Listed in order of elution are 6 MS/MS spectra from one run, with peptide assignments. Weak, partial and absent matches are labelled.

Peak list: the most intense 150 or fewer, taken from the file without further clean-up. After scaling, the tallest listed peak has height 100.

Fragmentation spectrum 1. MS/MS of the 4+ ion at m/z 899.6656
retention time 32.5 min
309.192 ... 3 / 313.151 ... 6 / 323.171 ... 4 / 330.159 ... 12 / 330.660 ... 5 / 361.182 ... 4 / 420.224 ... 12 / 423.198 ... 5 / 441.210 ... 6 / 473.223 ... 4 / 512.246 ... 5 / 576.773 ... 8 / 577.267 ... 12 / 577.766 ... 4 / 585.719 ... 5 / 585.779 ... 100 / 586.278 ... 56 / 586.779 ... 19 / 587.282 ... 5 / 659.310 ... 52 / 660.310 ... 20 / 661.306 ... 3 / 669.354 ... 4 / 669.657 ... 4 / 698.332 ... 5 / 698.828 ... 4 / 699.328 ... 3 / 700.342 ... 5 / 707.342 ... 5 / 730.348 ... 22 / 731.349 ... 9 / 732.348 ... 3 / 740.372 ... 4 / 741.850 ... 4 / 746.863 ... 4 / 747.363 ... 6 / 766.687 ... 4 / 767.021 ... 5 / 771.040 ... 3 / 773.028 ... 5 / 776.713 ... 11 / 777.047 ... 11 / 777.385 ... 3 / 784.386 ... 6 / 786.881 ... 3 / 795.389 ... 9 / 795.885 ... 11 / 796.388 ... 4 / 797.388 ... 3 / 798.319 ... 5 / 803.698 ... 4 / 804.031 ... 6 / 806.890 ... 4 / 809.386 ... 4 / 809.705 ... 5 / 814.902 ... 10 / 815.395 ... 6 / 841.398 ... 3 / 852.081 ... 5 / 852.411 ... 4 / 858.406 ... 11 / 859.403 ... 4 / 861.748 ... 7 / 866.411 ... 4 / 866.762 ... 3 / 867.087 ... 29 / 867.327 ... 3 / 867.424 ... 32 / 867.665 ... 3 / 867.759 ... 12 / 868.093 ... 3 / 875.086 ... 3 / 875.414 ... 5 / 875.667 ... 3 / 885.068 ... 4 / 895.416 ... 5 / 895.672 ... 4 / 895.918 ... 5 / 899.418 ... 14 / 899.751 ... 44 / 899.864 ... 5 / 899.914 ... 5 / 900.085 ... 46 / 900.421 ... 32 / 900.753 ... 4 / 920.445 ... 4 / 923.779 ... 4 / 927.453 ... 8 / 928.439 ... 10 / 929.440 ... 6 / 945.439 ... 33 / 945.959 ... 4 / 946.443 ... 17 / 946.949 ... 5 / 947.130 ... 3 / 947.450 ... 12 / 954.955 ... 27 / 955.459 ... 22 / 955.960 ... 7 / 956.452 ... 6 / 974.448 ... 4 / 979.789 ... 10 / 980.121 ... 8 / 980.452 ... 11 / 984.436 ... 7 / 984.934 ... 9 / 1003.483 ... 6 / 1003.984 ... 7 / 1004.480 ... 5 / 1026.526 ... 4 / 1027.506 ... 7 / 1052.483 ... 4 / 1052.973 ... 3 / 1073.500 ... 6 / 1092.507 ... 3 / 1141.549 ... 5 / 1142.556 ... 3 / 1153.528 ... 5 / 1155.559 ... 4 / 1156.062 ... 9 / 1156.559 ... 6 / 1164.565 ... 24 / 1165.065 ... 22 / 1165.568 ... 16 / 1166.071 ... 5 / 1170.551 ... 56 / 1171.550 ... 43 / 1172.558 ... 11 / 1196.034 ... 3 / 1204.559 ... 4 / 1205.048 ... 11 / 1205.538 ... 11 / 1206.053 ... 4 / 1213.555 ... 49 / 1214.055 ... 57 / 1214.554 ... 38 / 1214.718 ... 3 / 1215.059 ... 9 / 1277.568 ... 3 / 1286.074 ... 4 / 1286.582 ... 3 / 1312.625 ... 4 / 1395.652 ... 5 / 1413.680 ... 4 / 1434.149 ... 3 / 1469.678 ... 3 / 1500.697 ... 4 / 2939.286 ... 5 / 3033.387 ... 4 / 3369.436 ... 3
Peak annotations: 313.151 [PQS internal] | 323.171 [PPQ internal] | 330.159 [y6++] | 330.660 [y6++ M+1] | 361.182 [y3] | 420.224 [PPPQ internal] | 441.210 [QPQS internal] | 473.223 [y9++] | 512.246 [PQSQA internal] | 576.773 [y11-H2O++] | 577.267 [y11-NH3++] | 577.766 [y11-NH3++ M+1] | 585.779 [y11++] | 586.278 [y11++ M+1] | 586.779 [y11++ M+2] | 587.282 [y11++ M+3] | 659.310 [y6] | 660.310 [y6 M+1] | 669.354 [b6] | 698.332 [y13++] | 698.828 [y13++ M+1] | 699.328 [y13++ M+2] | 707.342 [b14++] | 730.348 [y7] | 731.349 [y7 M+1] | 732.348 [y7 M+2] | 741.850 [b15-H2O++] | 746.863 [y14++] | 747.363 [y14++ M+1] | 766.687 [b22+++] | 767.021 [b22+++ M+1] | 784.386 [b7] | 786.881 [y15-NH3++] | 795.389 [y15++] | 795.885 [y15++ M+1] | 796.388 [y15++ M+2] | 814.902 [b16++] | 841.398 [b8] | 858.406 [y8] | 859.403 [y8 M+1] | 895.416 [precursor-NH3++++] | 895.672 [precursor-NH3++++ M+1] | 895.918 [precursor-NH3++++ M+2] | 920.445 [b18++] | 928.439 [b9] | 929.440 [b9 M+1] | 945.439 [y9] | 946.443 [y9 M+1] | 947.450 [y9 M+2] | 954.955 [b19-H3PO4++] | 955.459 [b19-H3PO4++ M+1] | 955.960 [b19-H3PO4++ M+2] | 979.789 [b28+++] | 980.121 [b28+++ M+1] | 980.452 [b28+++ M+2] | 984.436 [y18++] | 984.934 [y18++ M+1] | 1003.483 [b20-H3PO4++] | 1003.984 [b20-H3PO4++ M+1] | 1004.480 [b20-H3PO4++ M+2] | 1027.506 [b10] | 1052.483 [b20++] | 1073.500 [y10] | 1141.549 [b11] | 1142.556 [b11 M+1] | 1153.528 [y11-NH3] | 1164.565 [b23-H3PO4++] | 1165.065 [b23-H3PO4++ M+1] | 1165.568 [b23-H3PO4++ M+2] | 1166.071 [b23-H3PO4++ M+3] | 1170.551 [y11] | 1171.550 [y11 M+1] | 1172.558 [y11 M+2] | 1204.559 [b23-H2O++] | 1205.048 [b23-NH3++] | 1213.555 [b23++] | 1214.055 [b23++ M+1] | 1214.554 [b23++ M+2] | 1215.059 [b23++ M+3] | 1312.625 [b13] | 1395.652 [y13] | 1413.680 [b14] | 1500.697 [b15]
Peptide: KPVQSEN[+0.9840]GSVNGNTSKPNS[+79.9663]PPPQPQSQAPSNGER, 90%
Explained intensity: 69%

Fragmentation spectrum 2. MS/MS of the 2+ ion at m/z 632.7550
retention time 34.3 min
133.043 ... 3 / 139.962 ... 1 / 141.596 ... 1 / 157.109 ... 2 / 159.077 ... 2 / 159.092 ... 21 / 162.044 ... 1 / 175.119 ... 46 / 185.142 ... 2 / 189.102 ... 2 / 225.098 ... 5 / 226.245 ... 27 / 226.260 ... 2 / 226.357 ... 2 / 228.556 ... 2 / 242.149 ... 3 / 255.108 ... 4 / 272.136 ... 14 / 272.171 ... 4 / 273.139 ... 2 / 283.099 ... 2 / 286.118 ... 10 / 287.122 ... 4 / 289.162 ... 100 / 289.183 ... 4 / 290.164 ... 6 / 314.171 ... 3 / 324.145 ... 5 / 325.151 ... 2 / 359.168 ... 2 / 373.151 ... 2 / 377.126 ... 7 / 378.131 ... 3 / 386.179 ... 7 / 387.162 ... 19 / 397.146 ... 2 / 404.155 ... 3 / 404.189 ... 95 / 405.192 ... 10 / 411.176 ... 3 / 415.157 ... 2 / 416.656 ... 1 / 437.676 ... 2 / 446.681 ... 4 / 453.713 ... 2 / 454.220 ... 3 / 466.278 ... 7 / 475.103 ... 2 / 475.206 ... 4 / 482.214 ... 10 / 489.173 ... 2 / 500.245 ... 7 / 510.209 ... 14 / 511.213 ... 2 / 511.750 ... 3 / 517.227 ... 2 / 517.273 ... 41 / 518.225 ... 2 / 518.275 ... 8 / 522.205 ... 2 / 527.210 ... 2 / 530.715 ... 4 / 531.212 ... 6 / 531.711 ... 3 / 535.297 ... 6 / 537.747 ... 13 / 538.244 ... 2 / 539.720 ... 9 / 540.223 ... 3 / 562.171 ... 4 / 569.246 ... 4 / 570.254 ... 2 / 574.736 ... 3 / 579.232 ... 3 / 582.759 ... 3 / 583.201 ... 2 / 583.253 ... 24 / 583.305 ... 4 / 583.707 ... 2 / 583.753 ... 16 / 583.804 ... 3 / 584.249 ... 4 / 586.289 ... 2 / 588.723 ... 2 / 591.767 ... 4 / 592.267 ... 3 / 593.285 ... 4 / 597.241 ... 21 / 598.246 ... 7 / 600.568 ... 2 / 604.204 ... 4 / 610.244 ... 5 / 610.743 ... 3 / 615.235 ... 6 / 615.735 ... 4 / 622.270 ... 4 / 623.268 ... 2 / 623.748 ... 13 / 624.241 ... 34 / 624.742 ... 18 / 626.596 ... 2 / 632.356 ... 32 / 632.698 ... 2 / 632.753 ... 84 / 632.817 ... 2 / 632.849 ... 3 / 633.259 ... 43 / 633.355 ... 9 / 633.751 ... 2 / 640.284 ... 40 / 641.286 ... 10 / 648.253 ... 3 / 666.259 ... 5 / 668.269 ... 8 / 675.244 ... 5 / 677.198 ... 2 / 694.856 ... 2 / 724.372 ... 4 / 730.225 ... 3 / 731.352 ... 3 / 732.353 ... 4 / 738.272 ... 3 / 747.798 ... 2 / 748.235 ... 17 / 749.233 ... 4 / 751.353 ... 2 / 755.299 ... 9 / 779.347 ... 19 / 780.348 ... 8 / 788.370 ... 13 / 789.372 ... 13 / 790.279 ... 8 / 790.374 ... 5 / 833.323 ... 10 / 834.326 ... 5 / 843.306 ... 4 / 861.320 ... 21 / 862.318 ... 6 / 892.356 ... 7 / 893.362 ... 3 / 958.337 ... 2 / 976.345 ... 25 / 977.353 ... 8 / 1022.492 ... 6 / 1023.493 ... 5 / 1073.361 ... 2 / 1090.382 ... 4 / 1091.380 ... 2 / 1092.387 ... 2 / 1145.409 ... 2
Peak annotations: 157.109 [y1-H2O] | 159.077 [a2] | 159.092 [imm. W] | 175.119 [y1] | 225.098 [HS internal] | 272.136 [y2-NH3] | 273.139 [y2-NH3 M+1] | 289.162 [y2] | 290.164 [y2 M+1] | 324.145 [WH internal] | 325.151 [WH internal M+1] | 373.151 [b3] | 386.179 [y3-H2O] | 387.162 [y3-NH3] | 404.189 [y3] | 405.192 [y3 M+1] | 411.176 [WHS internal] | 437.676 [y7-H2O++] | 446.681 [y7++] | 482.214 [a4] | 489.173 [HSC[+47.9847]L internal] | 500.245 [y4-NH3] | 510.209 [b4] | 511.213 [b4 M+1] | 517.273 [y4] | 518.275 [y4 M+1] | 530.715 [y8-H2O++] | 531.212 [y8-NH3++] | 531.711 [y8-NH3++ M+1] | 539.720 [y8++] | 540.223 [y8++ M+1] | 562.171 [WHSC[+47.9847] internal] | 569.246 [a5] | 570.254 [a5 M+1] | 579.232 [b5-H2O] | 588.723 [y9-NH3++] | 597.241 [b5] | 598.246 [b5 M+1] | 623.748 [precursor-H2O++] | 624.241 [precursor-NH3++] | 624.742 [precursor-NH3++ M+1] | 632.753 [precursor++] | 633.259 [precursor++ M+1] | 668.269 [y5] | 730.225 [b6-H2O] | 738.272 [y6-NH3] | 748.235 [b6] | 749.233 [b6 M+1] | 755.299 [y6] | 833.323 [a7] | 834.326 [a7 M+1] | 843.306 [b7-H2O] | 861.320 [b7] | 862.318 [b7 M+1] | 892.356 [y7] | 893.362 [y7 M+1] | 958.337 [b8-H2O] | 976.345 [b8] | 977.353 [b8 M+1] | 1073.361 [b9-NH3] | 1090.382 [b9] | 1091.380 [b9 M+1] | 1092.387 [b9 M+2]
Peptide: ADWHSC[+47.9847]LDNR, 90%
Explained intensity: 64%

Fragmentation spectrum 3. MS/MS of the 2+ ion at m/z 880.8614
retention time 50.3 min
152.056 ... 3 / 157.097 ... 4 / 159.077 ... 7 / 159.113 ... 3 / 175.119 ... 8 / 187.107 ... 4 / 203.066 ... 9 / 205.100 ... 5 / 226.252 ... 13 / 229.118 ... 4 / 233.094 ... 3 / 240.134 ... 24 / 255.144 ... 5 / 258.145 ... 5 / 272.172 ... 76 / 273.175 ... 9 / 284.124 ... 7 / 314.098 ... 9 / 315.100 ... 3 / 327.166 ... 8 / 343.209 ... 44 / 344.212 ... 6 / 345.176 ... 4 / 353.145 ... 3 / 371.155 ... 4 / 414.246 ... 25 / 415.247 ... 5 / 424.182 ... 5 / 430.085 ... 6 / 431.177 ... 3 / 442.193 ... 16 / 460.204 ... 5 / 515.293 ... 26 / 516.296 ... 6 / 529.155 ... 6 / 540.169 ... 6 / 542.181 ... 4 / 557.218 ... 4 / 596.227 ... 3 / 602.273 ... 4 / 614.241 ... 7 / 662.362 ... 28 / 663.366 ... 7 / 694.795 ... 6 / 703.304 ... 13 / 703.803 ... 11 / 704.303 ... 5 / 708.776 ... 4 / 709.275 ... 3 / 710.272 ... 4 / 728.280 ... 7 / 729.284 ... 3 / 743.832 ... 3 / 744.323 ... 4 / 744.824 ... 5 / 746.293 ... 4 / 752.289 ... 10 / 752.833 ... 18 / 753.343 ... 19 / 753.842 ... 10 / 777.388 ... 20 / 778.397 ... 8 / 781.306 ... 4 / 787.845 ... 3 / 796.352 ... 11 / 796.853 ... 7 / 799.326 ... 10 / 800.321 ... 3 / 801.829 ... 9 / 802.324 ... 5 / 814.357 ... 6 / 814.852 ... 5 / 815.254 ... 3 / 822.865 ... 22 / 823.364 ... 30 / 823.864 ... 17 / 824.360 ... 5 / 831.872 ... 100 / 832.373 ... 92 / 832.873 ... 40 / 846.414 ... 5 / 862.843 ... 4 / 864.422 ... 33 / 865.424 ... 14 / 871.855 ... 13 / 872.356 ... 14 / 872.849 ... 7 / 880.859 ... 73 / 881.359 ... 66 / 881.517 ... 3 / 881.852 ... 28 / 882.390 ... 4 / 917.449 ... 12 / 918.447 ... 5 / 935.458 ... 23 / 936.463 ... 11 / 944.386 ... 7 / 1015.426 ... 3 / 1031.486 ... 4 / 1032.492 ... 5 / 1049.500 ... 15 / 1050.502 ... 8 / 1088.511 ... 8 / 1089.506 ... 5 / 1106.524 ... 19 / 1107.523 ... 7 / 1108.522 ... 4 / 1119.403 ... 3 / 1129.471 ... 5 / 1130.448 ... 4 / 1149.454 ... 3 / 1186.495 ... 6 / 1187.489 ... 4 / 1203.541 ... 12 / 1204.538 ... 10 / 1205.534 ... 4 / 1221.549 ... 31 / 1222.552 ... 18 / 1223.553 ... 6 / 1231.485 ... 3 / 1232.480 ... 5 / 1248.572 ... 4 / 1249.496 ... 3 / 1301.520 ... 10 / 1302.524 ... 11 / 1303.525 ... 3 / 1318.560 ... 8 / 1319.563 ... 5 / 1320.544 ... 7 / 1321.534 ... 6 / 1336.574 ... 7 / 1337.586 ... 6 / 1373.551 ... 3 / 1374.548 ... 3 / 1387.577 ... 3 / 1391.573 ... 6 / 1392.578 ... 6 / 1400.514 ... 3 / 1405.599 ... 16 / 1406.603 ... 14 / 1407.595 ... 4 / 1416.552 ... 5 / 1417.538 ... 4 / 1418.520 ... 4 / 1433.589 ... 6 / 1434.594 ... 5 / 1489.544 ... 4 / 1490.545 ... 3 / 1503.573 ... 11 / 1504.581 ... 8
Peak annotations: 159.077 [b2] | 159.113 [SV-CO internal] | 175.119 [y1] | 187.107 [SV internal] | 203.066 [SD internal] | 240.134 [b3-H2O] | 255.144 [y2-NH3] | 258.145 [b3] | 272.172 [y2] | 273.175 [y2 M+1] | 327.166 [b4-H2O] | 343.209 [y3] | 344.212 [y3 M+1] | 345.176 [b4] | 414.246 [y4] | 415.247 [y4 M+1] | 442.193 [b5-H2O] | 460.204 [b5] | 515.293 [y5] | 516.296 [y5 M+1] | 557.218 [b6-H2O] | 602.273 [y12-H3PO4++] | 614.241 [b7-H2O] | 662.362 [y6] | 663.366 [y6 M+1] | 703.304 [y14-H3PO4++] | 703.803 [y14-H3PO4++ M+1] | 704.303 [y14-H3PO4++ M+2] | 708.776 [y13++] | 709.275 [y13++ M+1] | 728.280 [b8-H2O] | 729.284 [b8-H2O M+1] | 746.293 [b8] | 752.289 [y14++] | 752.833 [y15-H3PO4++] | 777.388 [y7] | 778.397 [y7 M+1] | 796.352 [y16-H3PO4++] | 796.853 [y16-H3PO4++ M+1] | 799.326 [b9-H2O] | 801.829 [y15++] | 802.324 [y15++ M+1] | 831.872 [precursor-H3PO4++] | 832.373 [precursor-H3PO4++ M+1] | 832.873 [precursor-H3PO4++ M+2] | 846.414 [y8-H3PO4] | 871.855 [precursor-H2O++] | 872.356 [precursor-H2O++ M+1] | 880.859 [precursor++] | 881.359 [precursor++ M+1] | 917.449 [y9-H3PO4] | 918.447 [y9-H3PO4 M+1] | 944.386 [y8] | 1015.426 [y9] | 1031.486 [y10-H3PO4] | 1032.492 [y10-H3PO4 M+1] | 1088.511 [y11-H3PO4] | 1089.506 [y11-H3PO4 M+1] | 1129.471 [y10] | 1186.495 [y11] | 1187.489 [y11 M+1] | 1203.541 [y12-H3PO4] | 1204.538 [y12-H3PO4 M+1] | 1205.534 [y12-H3PO4 M+2] | 1249.496 [b13-H3PO4] | 1301.520 [y12] | 1302.524 [y12 M+1] | 1303.525 [y12 M+2] | 1318.560 [y13-H3PO4] | 1319.563 [y13-H3PO4 M+1] | 1320.544 [b14-H3PO4] | 1391.573 [b15-H3PO4] | 1392.578 [b15-H3PO4 M+1] | 1400.514 [b14-H2O] | 1405.599 [y14-H3PO4] | 1406.603 [y14-H3PO4 M+1] | 1407.595 [y14-H3PO4 M+2] | 1416.552 [y13] | 1418.520 [b14] | 1489.544 [b15] | 1490.545 [b15 M+1] | 1503.573 [y14] | 1504.581 [y14 M+1]
Peptide: ASVSDN[+0.9840]GNAS[+79.9663]DFTAAPR, 90%
Explained intensity: 68%

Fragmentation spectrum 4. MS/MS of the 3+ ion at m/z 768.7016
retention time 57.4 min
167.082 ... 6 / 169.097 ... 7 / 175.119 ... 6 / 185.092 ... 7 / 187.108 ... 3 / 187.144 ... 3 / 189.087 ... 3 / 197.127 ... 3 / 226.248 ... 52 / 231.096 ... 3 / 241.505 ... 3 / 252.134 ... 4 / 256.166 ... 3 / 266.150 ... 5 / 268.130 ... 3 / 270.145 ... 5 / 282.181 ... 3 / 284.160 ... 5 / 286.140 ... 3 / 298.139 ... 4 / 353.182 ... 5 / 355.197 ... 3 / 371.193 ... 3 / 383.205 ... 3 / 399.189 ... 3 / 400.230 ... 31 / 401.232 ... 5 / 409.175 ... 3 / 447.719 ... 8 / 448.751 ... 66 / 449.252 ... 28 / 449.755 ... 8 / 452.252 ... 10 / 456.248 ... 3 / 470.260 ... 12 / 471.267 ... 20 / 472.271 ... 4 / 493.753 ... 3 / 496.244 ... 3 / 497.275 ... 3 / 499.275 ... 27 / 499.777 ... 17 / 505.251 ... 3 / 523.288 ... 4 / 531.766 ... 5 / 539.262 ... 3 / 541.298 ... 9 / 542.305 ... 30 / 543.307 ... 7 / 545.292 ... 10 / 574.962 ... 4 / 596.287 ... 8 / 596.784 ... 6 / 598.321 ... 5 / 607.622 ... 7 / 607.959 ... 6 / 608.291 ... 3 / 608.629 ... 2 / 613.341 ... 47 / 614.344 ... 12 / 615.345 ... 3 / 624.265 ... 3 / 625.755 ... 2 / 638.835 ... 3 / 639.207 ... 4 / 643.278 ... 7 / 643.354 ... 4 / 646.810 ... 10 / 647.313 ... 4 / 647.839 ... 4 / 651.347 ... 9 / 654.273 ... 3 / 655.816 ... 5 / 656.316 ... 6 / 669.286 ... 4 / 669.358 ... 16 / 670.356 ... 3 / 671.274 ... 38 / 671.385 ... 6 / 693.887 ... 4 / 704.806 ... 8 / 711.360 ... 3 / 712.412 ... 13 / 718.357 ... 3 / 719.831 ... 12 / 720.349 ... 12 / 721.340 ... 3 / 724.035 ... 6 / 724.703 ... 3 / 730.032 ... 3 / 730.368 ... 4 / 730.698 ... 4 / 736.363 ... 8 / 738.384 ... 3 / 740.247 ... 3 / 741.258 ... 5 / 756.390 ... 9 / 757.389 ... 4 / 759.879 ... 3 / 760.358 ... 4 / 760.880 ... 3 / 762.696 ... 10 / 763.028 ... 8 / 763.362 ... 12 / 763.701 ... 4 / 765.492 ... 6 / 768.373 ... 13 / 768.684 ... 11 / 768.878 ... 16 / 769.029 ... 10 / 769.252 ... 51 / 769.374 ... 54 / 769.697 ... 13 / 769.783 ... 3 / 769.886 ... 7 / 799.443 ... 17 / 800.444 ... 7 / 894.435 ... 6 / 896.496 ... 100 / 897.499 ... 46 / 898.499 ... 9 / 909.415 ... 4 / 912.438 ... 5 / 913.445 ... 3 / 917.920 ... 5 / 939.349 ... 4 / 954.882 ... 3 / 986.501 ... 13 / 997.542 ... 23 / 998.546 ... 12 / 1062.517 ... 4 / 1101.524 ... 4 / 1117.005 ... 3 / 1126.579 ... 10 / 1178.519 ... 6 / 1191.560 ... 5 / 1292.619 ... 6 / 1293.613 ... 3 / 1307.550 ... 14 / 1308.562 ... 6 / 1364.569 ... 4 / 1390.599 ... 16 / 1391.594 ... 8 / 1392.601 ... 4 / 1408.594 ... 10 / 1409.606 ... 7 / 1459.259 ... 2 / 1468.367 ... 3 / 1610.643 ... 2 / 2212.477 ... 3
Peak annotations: 167.082 [PS-H2O internal] | 169.097 [b2] | 175.119 [y1] | 185.092 [PS internal] | 187.108 [SV internal] | 231.096 [ET internal] | 252.134 [b3-H2O] | 266.150 [PSV-H2O internal] | 268.130 [TPS-H2O internal] | 270.145 [b3] | 284.160 [PSV internal] | 286.140 [TPS internal] | 298.139 [PAE internal] | 353.182 [b4-H2O] | 355.197 [PSVA internal] | 371.193 [b4] | 383.205 [y3-NH3] | 399.189 [PAET internal] | 400.230 [y3] | 401.232 [y3 M+1] | 448.751 [y9++] | 449.252 [y9++ M+1] | 449.755 [y9++ M+2] | 452.252 [b5-H2O] | 470.260 [b5] | 471.267 [y4] | 472.271 [y4 M+1] | 496.244 [PAETP internal] | 497.275 [PSVAAA internal] | 499.275 [y10++] | 499.777 [y10++ M+1] | 523.288 [b6-H2O] | 541.298 [b6] | 542.305 [y5] | 543.307 [y5 M+1] | 598.321 [b7] | 613.341 [y6] | 614.344 [y6 M+1] | 615.345 [y6 M+2] | 638.835 [y13-H2O++] | 647.839 [y13++] | 651.347 [b8-H2O] | 669.358 [b8] | 670.356 [b8 M+1] | 712.412 [y7] | 738.384 [b9-H2O] | 756.390 [b9] | 757.389 [b9 M+1] | 762.696 [precursor-H2O+++] | 763.028 [precursor-H2O+++ M+1] | 763.362 [precursor-H2O+++ M+2] | 763.701 [precursor-H2O+++ M+3] | 799.443 [y8] | 800.444 [y8 M+1] | 896.496 [y9] | 897.499 [y9 M+1] | 898.499 [y9 M+2] | 909.415 [y19-NH3++] | 912.438 [b11-H3PO4] | 913.445 [b11-H3PO4 M+1] | 917.920 [y19++] | 997.542 [y10] | 998.546 [y10 M+1] | 1126.579 [y11] | 1178.519 [b13] | 1307.550 [b14] | 1308.562 [b14 M+1] | 1390.599 [b15-H2O] | 1391.594 [b15-H2O M+1] | 1392.601 [b15-H2O M+2] | 1408.594 [b15] | 1409.606 [b15 M+1]
Peptide: PATTVAGASSS[+79.9663]PAETPSVAAAPQR, 80%; alternatively PATTVAGASS[+79.9663]SPAETPSVAAAPQR, 15%
Too few site-determining ions to place the modification firmly.

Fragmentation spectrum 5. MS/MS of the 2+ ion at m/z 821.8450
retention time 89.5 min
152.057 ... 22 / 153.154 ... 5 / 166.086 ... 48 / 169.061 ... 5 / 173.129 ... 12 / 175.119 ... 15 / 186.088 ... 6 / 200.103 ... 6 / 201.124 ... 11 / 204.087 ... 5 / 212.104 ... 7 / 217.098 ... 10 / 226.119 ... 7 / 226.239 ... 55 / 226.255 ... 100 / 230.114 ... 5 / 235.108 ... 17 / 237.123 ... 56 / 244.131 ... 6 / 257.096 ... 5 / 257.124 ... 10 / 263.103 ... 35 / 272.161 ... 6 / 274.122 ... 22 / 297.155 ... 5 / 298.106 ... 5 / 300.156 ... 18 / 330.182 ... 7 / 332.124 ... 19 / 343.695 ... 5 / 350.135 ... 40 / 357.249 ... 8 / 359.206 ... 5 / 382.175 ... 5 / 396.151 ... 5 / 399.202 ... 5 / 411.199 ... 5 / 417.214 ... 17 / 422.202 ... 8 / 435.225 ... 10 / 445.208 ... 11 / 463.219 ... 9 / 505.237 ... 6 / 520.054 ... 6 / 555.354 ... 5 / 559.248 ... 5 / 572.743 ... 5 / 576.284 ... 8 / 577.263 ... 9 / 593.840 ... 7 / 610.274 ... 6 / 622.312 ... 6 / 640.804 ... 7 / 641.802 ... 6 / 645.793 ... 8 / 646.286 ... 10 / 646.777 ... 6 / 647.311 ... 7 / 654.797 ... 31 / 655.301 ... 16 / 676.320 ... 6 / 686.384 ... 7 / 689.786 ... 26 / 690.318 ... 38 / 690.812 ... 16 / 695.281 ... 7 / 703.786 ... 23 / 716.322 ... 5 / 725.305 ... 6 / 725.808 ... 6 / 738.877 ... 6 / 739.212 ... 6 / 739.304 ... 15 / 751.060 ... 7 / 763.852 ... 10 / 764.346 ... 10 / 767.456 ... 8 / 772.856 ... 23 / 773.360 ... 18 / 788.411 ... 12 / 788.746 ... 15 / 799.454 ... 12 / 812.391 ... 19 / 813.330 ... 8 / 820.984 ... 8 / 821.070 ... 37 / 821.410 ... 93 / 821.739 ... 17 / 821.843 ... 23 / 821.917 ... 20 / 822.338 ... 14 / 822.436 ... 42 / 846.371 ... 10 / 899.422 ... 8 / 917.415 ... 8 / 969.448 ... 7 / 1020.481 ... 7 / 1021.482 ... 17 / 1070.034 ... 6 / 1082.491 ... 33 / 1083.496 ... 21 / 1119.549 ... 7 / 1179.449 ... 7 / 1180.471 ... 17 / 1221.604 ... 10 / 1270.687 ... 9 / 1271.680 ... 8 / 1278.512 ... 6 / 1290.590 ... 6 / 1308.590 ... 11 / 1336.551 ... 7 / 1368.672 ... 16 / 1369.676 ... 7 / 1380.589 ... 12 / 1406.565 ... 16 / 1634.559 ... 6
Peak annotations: 166.086 [y1] | 173.129 [SI-CO internal] | 186.088 [GGA internal] | 200.103 [GAA internal] | 201.124 [SI internal] | 235.108 [a2] | 237.123 [y2] | 244.131 [KD internal] | 257.124 [GGAA internal] | 263.103 [b2] | 332.124 [b3-H2O] | 350.135 [b3] | 422.202 [y5] | 435.225 [a4] | 445.208 [b4-H2O] | 463.219 [b4] | 559.248 [b5-H2O] | 577.263 [b5] | 646.286 [b6-H3PO4] | 654.797 [b13-H3PO4++] | 655.301 [b13-H3PO4++ M+1] | 690.318 [b14-H3PO4++] | 703.786 [b13++] | 739.304 [b14++] | 772.856 [precursor-H3PO4++] | 773.360 [precursor-H3PO4++ M+1] | 812.391 [y8] | 813.330 [precursor-NH3++] | 821.843 [precursor++] | 822.338 [precursor++ M+1] | 899.422 [y9] | 1082.491 [y11-H3PO4] | 1083.496 [y11-H3PO4 M+1] | 1180.471 [y11] | 1278.512 [b11] | 1308.590 [b13-H3PO4] | 1380.589 [y13] | 1406.565 [b13]
Peptide: FDSINS[+79.9663]SKDFGGAAF, 90%; alternatively FDSINSS[+79.9663]KDFGGAAF, 10%
Too few site-determining ions to place the modification firmly.
Explained intensity: 41%

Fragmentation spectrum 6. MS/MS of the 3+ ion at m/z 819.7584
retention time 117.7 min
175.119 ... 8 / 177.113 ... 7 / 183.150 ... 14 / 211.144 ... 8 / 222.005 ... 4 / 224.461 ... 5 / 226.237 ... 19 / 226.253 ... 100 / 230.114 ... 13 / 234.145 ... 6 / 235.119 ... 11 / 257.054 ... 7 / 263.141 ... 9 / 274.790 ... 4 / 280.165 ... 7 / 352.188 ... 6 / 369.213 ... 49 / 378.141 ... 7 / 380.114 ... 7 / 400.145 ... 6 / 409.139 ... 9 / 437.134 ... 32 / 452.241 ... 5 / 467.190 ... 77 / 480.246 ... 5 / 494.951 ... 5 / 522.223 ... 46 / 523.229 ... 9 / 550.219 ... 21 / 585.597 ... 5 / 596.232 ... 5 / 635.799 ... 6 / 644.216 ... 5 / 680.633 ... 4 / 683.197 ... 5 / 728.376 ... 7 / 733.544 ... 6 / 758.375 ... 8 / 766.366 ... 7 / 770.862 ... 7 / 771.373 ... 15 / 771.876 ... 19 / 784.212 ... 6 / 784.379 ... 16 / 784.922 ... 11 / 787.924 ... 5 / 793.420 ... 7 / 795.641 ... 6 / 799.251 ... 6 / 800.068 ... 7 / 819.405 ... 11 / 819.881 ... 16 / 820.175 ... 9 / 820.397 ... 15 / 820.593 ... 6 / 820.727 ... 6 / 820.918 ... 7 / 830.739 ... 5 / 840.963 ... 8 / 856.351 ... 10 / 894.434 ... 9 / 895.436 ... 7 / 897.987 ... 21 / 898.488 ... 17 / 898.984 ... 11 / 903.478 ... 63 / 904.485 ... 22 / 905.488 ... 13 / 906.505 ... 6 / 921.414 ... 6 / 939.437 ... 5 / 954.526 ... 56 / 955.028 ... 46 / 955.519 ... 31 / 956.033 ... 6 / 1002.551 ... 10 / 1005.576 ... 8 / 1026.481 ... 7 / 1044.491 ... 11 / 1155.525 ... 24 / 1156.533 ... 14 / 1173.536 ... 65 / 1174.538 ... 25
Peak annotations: 234.145 [y2] | 369.213 [VPTA internal] | 380.114 [b3] | 409.139 [a4] | 437.134 [b4] | 452.241 [y9++] | 522.223 [a5] | 523.229 [a5 M+1] | 550.219 [b5] | 840.963 [y16++] | 897.987 [y17++] | 898.488 [y17++ M+1] | 898.984 [y17++ M+2] | 903.478 [y9] | 904.485 [y9 M+1] | 905.488 [y9 M+2] | 954.526 [y18++] | 955.028 [y18++ M+1] | 1002.551 [y10]
Peptide: IC[+47.9847]DGILNLLDSHLVPTASLAESK, 40%

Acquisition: Taxonomy: Arabidopsis thaliana. The study tracks how the Arabidopsis phosphoproteome responds to abscisic acid over time in shoots and roots. Two-week-old wild-type Col-0 seedlings were treated with 50 µM ABA for 0, 15, 30 and 90 min, with three independent biological replicates per condition. Sample details: strain: Col-0; genotype: wild type; material: root; treatment: abscisic acid (ABA); dose: 50 µM; time: 0 min; extract: phosphopeptide enrichment (HAMMOC). Proteolytic enzyme: trypsin. MS instrument: Q Exactive | fragmentation: HCD.